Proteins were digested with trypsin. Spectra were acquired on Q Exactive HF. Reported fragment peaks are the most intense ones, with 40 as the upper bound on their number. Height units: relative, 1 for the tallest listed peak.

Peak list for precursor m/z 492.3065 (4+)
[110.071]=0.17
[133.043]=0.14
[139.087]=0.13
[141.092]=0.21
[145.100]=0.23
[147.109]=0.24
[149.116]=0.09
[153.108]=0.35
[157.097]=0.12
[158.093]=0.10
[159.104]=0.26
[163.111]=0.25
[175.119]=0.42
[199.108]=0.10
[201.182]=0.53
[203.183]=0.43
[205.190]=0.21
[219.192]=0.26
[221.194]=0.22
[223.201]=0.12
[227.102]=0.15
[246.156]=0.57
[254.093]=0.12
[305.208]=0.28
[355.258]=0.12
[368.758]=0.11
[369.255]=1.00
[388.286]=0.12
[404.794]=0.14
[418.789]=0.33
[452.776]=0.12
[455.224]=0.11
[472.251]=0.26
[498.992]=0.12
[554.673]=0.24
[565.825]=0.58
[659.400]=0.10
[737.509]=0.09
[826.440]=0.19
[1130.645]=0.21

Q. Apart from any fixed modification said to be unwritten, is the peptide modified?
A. Yes, namely an iTRAQ 8-plex tag on the N-terminus, an iTRAQ 8-plex tag on K1 and an iTRAQ 8-plex tag on K5.

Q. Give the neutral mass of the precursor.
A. 1965.197 Da, the result of (m/z minus 1.00728) times 4.

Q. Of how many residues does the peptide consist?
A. It has 9 residues.

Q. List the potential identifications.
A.
#1 (+304.21)-K(+304.21)VPEK(+304.21)PEAR [99%]

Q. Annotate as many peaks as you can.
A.
- 158.093: y1-17
- 175.119: y1
- 199.108: PE-28 internal
- 227.102: PE internal
- 246.156: y2
- 369.255: b1^2
- 418.789: b2^2
- 452.776: y5^2
- 455.224: y4-17
- 472.251: y4
- 498.992: b5^3
- 565.825: y7^2
- 659.400: PEK(+304.21) internal
- 737.509: b1
- 1130.645: y7

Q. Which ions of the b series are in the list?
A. b1, b2 and b5.